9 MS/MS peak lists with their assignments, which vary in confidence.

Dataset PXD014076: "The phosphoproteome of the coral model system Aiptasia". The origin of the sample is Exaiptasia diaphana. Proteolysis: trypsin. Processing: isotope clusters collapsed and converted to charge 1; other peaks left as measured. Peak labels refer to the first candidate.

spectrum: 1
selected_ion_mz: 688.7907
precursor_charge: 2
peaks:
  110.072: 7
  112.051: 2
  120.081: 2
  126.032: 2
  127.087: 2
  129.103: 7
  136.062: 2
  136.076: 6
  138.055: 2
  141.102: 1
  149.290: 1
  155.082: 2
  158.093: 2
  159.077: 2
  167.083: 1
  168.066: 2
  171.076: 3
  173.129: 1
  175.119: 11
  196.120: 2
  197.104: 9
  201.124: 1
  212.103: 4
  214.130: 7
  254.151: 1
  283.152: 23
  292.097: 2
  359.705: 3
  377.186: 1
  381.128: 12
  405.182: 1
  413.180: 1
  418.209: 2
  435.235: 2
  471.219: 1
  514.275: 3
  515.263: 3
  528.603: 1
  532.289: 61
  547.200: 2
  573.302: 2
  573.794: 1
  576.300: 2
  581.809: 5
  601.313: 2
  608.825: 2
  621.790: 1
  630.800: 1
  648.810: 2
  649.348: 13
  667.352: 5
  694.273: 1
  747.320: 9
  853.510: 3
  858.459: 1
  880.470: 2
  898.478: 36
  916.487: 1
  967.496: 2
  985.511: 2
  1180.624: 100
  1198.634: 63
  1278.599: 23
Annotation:
175.119,y1+
435.235,y3+
532.289,y4+
214.130,b2+
381.128,b3+
158.093,y1-NH3+
418.209,y3-NH3+
514.275,y4-H2O+
515.263,y4-NH3+
601.313,y5-H3PO4+
898.478,y8-H3PO4+
196.120,b2-H2O+
197.104,b2-NH3+
283.152,b3-H3PO4+
547.200,b5-H2O+
747.320,b7-H3PO4+
471.219,b9-H3PO4++
136.076,immonium Y
What it could be:
1. GRS[Phospho]PSIS[Phospho]PPYR (good, 95%)
2. GRS[Phospho]PS[Phospho]ISPPYR (speculative, 5%)
Protein: Calcium homeostasis endoplasmic reticulum protein-like (A0A913WXP4)

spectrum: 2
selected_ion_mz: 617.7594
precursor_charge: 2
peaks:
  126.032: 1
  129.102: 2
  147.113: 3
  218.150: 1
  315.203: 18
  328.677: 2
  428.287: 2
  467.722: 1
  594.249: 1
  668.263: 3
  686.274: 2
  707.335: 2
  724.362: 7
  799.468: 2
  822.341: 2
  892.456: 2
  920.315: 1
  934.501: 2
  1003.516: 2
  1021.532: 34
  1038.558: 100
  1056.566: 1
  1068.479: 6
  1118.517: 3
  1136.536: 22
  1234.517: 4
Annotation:
147.113,y1+
218.150,y2+
315.203,y3+
428.287,y4+
799.468,y7+
920.315,b7+
129.102,y1-H2O+
822.341,b7-H3PO4+
1234.517,parent+
What it could be:
1. S[Phospho]S[Phospho]TENKIPAK (fair, 65%)
2. S[Phospho]ST[Phospho]ENKIPAK (speculative, 15%)
3. SS[Phospho]T[Phospho]ENKIPAK (speculative, 5%)
Protein: PWWP domain-containing protein (A0A913X7W2)

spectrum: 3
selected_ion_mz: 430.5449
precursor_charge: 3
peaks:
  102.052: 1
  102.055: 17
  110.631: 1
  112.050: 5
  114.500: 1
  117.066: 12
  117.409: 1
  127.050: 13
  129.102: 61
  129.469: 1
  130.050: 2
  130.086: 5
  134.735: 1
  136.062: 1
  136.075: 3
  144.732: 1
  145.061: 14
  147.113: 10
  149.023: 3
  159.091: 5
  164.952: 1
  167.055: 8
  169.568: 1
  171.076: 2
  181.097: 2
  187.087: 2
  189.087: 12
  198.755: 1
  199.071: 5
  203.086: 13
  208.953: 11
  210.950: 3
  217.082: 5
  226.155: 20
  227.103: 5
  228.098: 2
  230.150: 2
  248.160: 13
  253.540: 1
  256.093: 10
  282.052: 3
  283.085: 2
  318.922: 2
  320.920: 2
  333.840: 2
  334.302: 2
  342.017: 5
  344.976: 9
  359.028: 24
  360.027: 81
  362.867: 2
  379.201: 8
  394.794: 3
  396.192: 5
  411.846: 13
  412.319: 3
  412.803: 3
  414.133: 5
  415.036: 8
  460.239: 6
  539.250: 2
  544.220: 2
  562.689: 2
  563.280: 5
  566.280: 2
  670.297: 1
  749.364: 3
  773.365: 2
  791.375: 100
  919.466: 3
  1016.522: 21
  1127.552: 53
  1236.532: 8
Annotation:
147.113,y1+
248.160,y2+
379.201,y3+
791.375,y6+
396.192,y6++
919.466,y7+
460.239,y7++
1016.522,y8+
145.061,b2+
129.102,y1-H2O+
130.086,y1-NH3+
230.150,y2-H2O+
181.097,y3-H2O++
773.365,y6-H2O+
1127.552,y9-H2O+
127.050,b2-H2O+
256.093,b3-H2O+
117.066,a2+
189.087,int(SE-CO)
199.071,int(SE-H2O)
217.082,int(SE)
226.155,int(PK)
227.103,int(EP)
544.220,int(PEWM)
102.055,immonium E
159.091,immonium W
What it could be:
1. GSEPKPEWMTK (firm, 99%)

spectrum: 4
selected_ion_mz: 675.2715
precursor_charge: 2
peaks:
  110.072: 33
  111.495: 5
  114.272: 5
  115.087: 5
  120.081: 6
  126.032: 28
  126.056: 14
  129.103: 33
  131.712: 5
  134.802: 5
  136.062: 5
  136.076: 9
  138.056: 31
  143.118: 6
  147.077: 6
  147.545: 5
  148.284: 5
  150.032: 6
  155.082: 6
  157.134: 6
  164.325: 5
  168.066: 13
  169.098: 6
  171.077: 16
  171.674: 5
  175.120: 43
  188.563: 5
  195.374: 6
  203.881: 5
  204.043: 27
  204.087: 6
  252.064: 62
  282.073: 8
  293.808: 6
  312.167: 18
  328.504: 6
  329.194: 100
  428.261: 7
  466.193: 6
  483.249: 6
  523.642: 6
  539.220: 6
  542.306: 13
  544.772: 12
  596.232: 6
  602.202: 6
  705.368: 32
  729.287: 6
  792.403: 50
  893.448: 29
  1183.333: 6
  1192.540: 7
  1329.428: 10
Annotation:
175.120,y1+
329.194,y3+
428.261,y4+
542.306,y5+
705.368,y6+
792.403,y7+
893.448,y8+
312.167,y3-NH3+
466.193,int(TSYN)
136.076,immonium Y
What it could be:
1. SS[Phospho]SDTSYNVPGR (tentative, 40%)
2. SSS[Phospho]DTSYNVPGR (speculative, 30%)
3. S[Phospho]SSDTSYNVPGR (speculative, 25%)
Protein: Uncharacterized protein (A0A913YEA8)

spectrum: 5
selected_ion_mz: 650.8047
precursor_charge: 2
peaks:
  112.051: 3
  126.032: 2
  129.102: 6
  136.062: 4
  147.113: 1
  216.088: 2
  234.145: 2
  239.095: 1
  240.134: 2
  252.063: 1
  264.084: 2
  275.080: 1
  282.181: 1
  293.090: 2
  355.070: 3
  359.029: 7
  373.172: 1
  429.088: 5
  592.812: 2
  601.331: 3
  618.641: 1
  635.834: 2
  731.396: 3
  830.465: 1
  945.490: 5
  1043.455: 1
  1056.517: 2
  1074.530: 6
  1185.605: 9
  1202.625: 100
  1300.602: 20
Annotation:
147.113,y1+
234.145,y2+
1043.455,y9+
373.172,b3+
129.102,y1-H2O+
731.396,y7-H3PO4+
830.465,y8-H3PO4+
945.490,y9-H3PO4+
1074.530,y10-H3PO4+
240.134,b2-H2O+
1056.517,b10-H3PO4+
1300.602,parent+
What it could be:
1. KEDVESVS[Phospho]LSK (tentative, 50%)
2. KEDVES[Phospho]VSLSK (speculative, 35%)
3. something unlisted (speculative, 15%)
Protein: Uncharacterized protein (A0A913XJJ4)

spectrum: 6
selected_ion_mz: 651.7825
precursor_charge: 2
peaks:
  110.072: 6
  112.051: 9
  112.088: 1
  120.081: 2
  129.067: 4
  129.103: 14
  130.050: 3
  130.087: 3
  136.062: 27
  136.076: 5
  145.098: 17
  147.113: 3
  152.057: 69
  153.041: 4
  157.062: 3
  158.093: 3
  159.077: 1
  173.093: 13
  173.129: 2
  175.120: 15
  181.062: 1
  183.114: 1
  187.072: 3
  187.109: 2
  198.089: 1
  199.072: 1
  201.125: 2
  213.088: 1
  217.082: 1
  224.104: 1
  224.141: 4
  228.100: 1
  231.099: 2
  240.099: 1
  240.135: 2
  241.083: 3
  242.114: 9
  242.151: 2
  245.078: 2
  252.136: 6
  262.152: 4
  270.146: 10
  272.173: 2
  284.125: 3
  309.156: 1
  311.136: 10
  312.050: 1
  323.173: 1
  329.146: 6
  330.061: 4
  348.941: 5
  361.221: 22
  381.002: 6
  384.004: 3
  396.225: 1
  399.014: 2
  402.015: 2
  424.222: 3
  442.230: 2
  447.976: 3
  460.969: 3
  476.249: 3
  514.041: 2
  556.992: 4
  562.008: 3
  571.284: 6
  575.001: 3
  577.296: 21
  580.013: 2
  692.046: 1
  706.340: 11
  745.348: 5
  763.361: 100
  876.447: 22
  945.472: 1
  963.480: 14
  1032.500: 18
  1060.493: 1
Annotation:
175.120,y1+
361.221,y3+
476.249,y4+
577.296,y5+
706.340,y6+
763.361,y7+
876.447,y8+
963.480,y9+
173.093,b2+
158.093,y1-NH3+
745.348,y7-H2O+
945.472,y9-H2O+
1032.500,y10-H3PO4+
242.114,b3-H3PO4+
329.146,b4-H3PO4+
442.230,b5-H3PO4+
145.098,a2+
159.077,int(GE-CO)
173.129,int(SL-CO)
183.114,int(SL-H2O)
187.072,int(GE)
187.109,int(SV)
199.072,int(TD-H2O)
201.125,int(SL)
213.088,int(ET-H2O)
217.082,int(TD)
231.099,int(ET)
112.088,immonium R-NH3
What it could be:
1. TAS[Phospho]SLGETDSVR (good, 95%)
Protein: Phospholipid scramblase (A0A913XQE6)

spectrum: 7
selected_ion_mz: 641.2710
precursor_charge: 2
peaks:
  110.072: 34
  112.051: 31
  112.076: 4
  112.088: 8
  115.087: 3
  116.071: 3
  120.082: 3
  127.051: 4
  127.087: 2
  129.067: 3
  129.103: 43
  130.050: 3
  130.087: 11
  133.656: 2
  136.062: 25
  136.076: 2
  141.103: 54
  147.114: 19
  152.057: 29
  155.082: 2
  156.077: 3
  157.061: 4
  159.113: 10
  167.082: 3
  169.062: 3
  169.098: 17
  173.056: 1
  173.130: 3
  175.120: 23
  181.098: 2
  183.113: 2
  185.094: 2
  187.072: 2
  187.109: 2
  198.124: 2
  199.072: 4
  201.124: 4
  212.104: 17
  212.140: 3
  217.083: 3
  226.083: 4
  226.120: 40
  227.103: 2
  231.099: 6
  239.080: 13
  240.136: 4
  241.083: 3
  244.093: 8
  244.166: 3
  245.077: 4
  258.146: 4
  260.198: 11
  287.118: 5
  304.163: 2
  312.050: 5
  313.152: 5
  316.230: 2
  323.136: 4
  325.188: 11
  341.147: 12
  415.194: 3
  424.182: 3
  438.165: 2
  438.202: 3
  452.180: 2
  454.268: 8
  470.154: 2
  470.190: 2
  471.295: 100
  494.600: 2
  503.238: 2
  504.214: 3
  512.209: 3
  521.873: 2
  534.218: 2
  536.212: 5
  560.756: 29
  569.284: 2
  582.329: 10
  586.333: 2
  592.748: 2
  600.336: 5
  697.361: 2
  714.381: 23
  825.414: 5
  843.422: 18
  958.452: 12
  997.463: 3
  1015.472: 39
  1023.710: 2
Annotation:
147.114,y1+
260.198,y2+
471.295,y4+
600.336,y5+
714.381,y6+
843.422,y7+
958.452,y8+
1015.472,y9+
129.103,y1-H2O+
130.087,y1-NH3+
454.268,y4-NH3+
582.329,y5-H2O+
697.361,y6-NH3+
825.414,y7-H2O+
997.463,y9-H2O+
169.098,b2-H3PO4+
226.120,b3-H3PO4+
341.147,b4-H3PO4+
470.190,b5-H3PO4+
239.080,a2+
173.056,int(GD)
212.104,int(PN)
217.083,int(DE-CO)
226.083,int(EN-H2O)
227.103,int(EP)
244.093,int(EN)
245.077,int(DE)
325.188,int(PNL)
What it could be:
1. S[Phospho]VGDENEPNLK (firm, 99%)
Protein: Rho GTPase-activating protein 21 (A0A913YBX2)

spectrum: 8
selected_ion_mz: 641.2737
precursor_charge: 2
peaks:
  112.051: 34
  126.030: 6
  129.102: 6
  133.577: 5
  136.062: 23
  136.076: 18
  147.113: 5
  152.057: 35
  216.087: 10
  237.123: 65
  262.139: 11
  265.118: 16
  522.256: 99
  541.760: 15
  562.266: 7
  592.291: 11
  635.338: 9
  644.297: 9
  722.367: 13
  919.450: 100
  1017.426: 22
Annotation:
147.113,y1+
262.139,y2+
522.256,y4+
635.338,y5+
722.367,y6+
1017.426,y8+
265.118,b2+
129.102,y1-H2O+
919.450,y8-H3PO4+
541.760,y9-H3PO4++
237.123,a2+
136.076,immonium Y
What it could be:
1. TYS[Phospho]QSLPYDK (firm, 98%)

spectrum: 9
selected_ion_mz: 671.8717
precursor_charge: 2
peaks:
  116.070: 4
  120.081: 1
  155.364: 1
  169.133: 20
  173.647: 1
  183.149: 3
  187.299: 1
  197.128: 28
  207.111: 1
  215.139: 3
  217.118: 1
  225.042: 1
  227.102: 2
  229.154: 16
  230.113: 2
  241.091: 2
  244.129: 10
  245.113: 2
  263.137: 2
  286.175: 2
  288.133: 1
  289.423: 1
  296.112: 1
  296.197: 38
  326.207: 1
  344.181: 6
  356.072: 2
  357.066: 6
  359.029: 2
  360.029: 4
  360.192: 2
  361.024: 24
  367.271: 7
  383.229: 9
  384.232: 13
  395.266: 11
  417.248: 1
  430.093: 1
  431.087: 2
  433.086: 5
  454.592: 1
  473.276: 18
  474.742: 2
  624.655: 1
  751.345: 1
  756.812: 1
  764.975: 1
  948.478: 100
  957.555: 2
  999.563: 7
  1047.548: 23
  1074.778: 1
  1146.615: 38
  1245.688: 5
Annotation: none
What it could be: unidentified